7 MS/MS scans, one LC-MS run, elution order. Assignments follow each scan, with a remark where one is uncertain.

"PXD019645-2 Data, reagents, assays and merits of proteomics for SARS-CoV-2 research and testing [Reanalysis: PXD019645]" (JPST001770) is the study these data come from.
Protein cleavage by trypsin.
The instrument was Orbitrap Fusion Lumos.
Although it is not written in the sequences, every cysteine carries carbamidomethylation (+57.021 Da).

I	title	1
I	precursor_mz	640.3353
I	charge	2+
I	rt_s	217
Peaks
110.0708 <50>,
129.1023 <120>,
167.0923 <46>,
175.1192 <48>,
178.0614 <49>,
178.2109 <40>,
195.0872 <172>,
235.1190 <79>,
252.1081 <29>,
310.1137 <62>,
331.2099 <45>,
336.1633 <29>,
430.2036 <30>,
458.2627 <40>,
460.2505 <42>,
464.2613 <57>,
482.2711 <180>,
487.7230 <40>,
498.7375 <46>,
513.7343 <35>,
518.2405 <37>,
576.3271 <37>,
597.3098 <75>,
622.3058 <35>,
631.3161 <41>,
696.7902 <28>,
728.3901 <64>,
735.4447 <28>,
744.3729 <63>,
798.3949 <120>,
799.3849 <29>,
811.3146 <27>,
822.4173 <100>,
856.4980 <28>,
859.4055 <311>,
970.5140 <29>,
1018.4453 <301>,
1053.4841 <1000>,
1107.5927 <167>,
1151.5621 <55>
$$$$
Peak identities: 482.27 = y4+; 597.31 = y5+; 822.42 = y7+; 1151.56 = y10+; 458.26 = b4+; 798.39 = b7+; 129.10 = y1-H2O+; 464.26 = y4-H2O+; 110.07 = imm H
Candidates, best first:
1) KSELPQDPHTK [90%]
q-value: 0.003

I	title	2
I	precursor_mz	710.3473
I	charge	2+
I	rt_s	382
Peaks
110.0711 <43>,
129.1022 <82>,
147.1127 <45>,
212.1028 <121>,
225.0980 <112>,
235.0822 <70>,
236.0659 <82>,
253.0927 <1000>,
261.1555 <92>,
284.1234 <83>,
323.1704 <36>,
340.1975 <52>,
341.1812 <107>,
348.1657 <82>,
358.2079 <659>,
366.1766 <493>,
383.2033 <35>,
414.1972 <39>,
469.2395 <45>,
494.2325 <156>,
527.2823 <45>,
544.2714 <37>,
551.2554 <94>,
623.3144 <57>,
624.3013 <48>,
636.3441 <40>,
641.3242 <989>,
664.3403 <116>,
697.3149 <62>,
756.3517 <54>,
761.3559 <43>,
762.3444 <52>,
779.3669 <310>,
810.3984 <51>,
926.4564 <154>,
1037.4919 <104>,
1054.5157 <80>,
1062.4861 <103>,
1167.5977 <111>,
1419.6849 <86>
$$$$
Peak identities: 147.11 = y1+; 261.16 = y2+; 358.21 = y3+; 544.27 = y5+; 641.32 = y6+; 756.35 = y7+; 926.46 = y9+; 1054.52 = y10+; 1167.60 = y11+; 253.09 = b2+; 366.18 = b3+; 494.23 = b4+; 551.26 = b5+; 664.34 = b6+; 779.37 = b7+; 1062.49 = b10+; 129.10 = y1-H2O+; 340.20 = y3-H2O+; 341.18 = y3-NH3+; 469.24 = y4-H2O+; 623.31 = y6-H2O+; 624.30 = y6-NH3+; 1037.49 = y10-NH3+; 235.08 = b2-H2O+; 348.17 = b3-H2O+; 761.36 = b7-H2O+; 762.34 = b7-NH3+; 225.10 = a2+; 636.34 = a6+; 1419.68 = parent+; 212.10 = internal PN; 284.12 = internal PGE; 414.20 = internal QGLD; 110.07 = imm H
Candidates, best first:
1) DHLQGLDPGEPNK [99%]
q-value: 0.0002

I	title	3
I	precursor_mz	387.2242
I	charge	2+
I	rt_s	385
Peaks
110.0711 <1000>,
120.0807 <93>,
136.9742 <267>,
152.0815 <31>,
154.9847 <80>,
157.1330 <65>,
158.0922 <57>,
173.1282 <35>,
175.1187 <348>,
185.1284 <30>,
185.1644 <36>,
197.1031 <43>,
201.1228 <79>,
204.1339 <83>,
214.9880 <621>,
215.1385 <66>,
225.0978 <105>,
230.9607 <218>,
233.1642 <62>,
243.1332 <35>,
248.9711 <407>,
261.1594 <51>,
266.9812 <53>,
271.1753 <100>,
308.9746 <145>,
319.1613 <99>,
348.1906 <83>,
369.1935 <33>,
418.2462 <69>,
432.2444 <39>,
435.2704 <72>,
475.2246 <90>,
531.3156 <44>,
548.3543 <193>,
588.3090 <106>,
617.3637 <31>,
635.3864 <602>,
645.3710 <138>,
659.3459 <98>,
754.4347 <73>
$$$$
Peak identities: 204.13 = y2+; 319.16 = y3+; 432.24 = y4+; 531.32 = y5+; 243.13 = b2+; 215.14 = a2+
Candidates, best first:
1) IEVIDGK [55%]
2) LEVLDGK [35%]

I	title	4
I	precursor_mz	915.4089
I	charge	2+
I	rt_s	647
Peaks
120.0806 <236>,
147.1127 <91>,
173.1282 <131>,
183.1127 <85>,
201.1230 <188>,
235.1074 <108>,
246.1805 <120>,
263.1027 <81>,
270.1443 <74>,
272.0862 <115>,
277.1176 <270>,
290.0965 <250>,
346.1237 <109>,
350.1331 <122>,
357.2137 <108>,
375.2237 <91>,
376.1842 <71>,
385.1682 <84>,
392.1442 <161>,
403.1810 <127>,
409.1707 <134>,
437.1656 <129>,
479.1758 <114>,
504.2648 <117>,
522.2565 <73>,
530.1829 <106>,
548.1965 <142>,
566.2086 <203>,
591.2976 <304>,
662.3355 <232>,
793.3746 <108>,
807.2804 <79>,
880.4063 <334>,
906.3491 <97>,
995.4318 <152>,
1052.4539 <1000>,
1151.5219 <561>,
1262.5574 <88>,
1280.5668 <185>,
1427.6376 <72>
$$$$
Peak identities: 147.11 = y1+; 246.18 = y2+; 375.22 = y3+; 504.26 = y4+; 591.30 = y5+; 662.34 = y6+; 793.37 = y7+; 880.41 = y8+; 995.43 = y9+; 1052.45 = y10+; 1151.52 = y11+; 1280.57 = y12+; 1427.64 = y13+; 201.12 = b2+; 403.18 = b4+; 357.21 = y3-H2O+; 1262.56 = y12-H2O+; 183.11 = b2-H2O+; 270.14 = b3-H2O+; 385.17 = b4-H2O+; 173.13 = a2+; 235.11 = internal DF-CO; 263.10 = internal DF; 272.09 = internal SSD-H2O; 277.12 = internal FE; 290.10 = internal SSD; 346.12 = internal SEE; 350.13 = internal SDF; 376.18 = internal FEV; 392.14 = internal DFE; 437.17 = internal SSDF; 479.18 = internal SDFE; 120.08 = imm F
Candidates, best first:
1) ISSDFEVGDSMASEEVK [99%]
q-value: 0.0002

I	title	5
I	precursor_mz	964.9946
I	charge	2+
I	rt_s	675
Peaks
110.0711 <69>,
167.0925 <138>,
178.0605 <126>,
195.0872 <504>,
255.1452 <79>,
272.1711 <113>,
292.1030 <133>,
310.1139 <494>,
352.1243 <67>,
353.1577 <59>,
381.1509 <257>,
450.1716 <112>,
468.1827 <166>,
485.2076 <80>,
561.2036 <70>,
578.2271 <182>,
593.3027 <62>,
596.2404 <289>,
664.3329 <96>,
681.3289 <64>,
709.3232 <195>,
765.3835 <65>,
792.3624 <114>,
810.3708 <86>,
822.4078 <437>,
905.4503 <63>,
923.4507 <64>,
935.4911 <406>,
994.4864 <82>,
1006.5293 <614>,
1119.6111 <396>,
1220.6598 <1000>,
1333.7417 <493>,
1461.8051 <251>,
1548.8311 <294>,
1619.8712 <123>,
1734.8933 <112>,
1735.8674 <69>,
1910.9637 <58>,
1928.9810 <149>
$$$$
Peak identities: 272.17 = y2+; 593.30 = y5+; 664.33 = y6+; 765.38 = y7+; 822.41 = y8+; 935.49 = y9+; 1006.53 = y10+; 1119.61 = y11+; 1220.66 = y12+; 1333.74 = y13+; 1461.81 = y14+; 1548.83 = y15+; 1619.87 = y16+; 1734.89 = y17+; 195.09 = b2+; 310.11 = b3+; 381.15 = b4+; 468.18 = b5+; 596.24 = b6+; 709.32 = b7+; 810.37 = b8+; 923.45 = b9+; 994.49 = b10+; 255.15 = y2-NH3+; 292.10 = b3-H2O+; 450.17 = b5-H2O+; 578.23 = b6-H2O+; 792.36 = b8-H2O+; 905.45 = b9-H2O+; 167.09 = a2+; 353.16 = a4+; 681.33 = a7+; 1928.98 = parent+; 110.07 = imm H
Candidates, best first:
1) GHDASQITLALGTAASYPR [99%]
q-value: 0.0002

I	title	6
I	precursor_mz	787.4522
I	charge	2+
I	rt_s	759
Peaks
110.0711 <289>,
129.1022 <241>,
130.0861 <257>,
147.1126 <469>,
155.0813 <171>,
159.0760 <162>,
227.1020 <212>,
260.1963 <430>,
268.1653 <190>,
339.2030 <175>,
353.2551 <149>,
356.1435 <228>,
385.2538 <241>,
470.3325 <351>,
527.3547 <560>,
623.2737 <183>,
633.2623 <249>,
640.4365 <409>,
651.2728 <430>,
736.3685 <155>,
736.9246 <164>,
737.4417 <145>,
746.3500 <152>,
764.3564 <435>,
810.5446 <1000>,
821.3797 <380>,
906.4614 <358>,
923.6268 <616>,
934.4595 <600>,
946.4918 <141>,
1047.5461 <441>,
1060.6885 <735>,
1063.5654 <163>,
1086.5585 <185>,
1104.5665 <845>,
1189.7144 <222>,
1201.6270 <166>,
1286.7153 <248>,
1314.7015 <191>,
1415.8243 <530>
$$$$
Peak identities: 147.11 = y1+; 260.20 = y2+; 470.33 = y4+; 527.35 = y5+; 640.44 = y6+; 810.54 = y8+; 923.63 = y9+; 1060.69 = y10+; 1415.82 = y13+; 736.92 = y14++; 159.08 = b2+; 651.27 = b6+; 764.36 = b7+; 821.38 = b8+; 934.46 = b9+; 1047.55 = b10+; 1104.57 = b11+; 1201.63 = b12+; 1314.70 = b13+; 129.10 = y1-H2O+; 130.09 = y1-NH3+; 633.26 = b6-H2O+; 746.35 = b7-H2O+; 1086.56 = b11-H2O+; 623.27 = a6+; 906.46 = a9+; 1286.72 = a13+; 155.08 = internal GP; 227.10 = internal PE; 268.17 = internal LGP; 356.14 = internal PEE; 110.07 = imm H
Candidates, best first:
1) TGPEEHLGILGPLIK [99%]
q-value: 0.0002

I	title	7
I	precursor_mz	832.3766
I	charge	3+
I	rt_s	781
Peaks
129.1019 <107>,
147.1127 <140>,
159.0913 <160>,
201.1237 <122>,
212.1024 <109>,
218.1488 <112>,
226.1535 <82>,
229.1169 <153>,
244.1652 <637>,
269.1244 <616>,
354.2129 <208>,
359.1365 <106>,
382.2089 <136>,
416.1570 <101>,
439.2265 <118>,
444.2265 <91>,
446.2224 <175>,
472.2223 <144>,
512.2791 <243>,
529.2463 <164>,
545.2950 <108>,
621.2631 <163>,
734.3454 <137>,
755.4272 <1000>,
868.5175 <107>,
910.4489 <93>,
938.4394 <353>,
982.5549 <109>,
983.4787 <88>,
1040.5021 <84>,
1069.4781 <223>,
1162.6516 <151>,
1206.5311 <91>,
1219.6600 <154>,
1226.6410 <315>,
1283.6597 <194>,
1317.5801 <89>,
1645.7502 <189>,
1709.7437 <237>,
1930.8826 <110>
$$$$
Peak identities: 147.11 = y1+; 218.15 = y2+; 621.26 = y5+; 734.35 = y6+; 938.44 = y8+; 1069.48 = y9+; 1206.53 = y10+; 1709.74 = y14+; 229.12 = b2+; 129.10 = y1-H2O+; 1317.58 = y11-NH3+; 1930.88 = y16-CH4SO+; 201.12 = a2+; 159.09 = imm W
Candidates, best first:
1) LDNGTWVLM(+15.99)DQHMGFLCNEAK [90%]
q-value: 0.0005